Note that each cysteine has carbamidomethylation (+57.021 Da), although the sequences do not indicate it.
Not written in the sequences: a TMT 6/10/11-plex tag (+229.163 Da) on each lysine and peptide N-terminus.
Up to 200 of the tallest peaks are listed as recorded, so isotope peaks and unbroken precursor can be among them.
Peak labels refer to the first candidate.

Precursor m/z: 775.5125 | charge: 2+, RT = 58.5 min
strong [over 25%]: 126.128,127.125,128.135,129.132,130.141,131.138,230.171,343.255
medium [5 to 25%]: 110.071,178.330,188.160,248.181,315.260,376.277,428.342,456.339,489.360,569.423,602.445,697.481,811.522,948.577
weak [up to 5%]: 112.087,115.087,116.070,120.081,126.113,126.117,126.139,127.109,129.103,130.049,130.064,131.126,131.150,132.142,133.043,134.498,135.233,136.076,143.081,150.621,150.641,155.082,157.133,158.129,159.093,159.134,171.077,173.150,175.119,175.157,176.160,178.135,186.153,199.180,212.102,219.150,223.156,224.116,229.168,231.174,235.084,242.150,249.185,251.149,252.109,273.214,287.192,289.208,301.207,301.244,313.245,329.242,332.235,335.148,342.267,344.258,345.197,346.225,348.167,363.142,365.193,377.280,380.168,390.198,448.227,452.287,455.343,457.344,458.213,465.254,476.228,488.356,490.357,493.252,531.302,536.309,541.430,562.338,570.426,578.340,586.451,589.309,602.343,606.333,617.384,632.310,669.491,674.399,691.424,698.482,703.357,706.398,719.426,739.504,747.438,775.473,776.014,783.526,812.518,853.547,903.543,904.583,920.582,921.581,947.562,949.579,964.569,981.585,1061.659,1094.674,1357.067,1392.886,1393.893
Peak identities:
110.071 H immonium
126.117 reporter
126.128 reporter
127.125 reporter
128.135 reporter
129.132 reporter
130.141 reporter
131.138 reporter
131.150 reporter
132.142 reporter isotope
223.156 internal-HI-CO
224.116 internal-NH-CO
230.171 tag ion
231.174 tag ion isotope
242.150 internal-LQ
251.149 internal-HI
252.109 internal-NH
315.260 a1
343.255 b1
344.258 b1 isotope
365.193 internal-NHI
376.277 y1
377.280 y1 isotope
380.168 internal-QNH
428.342 a2
456.339 b2
457.344 b2 isotope
489.360 y2
493.252 internal-LQNH
541.430 a3
569.423 b3
570.426 b3 isotope
602.445 y3
669.491 a4
697.481 b4
698.482 b4 isotope
739.504 y4
783.526 a5
811.522 b5
812.518 b5 isotope
853.547 y5
948.577 b6
949.579 b6 isotope
1061.659 b7
Match: LILQNHILK (prob. 99%)
Formula: C67[13C]8H130N16[15N]2O16
Theoretical neutral mass: 1549.0121 Da
Error: -1.1 ppm
Cleavages seen: 8 of 8
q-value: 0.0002
Source protein: Periostin (POSTN, Q15063)
Precursor neutral mass: 1549.010 Da
Order not shown by the fragments: none

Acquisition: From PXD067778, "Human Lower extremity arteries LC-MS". Species: Homo sapiens. The sample: material: lower extremity artery. Protease for the digest: trypsin. Run on TripleTOF 5600, fragmented with HCD.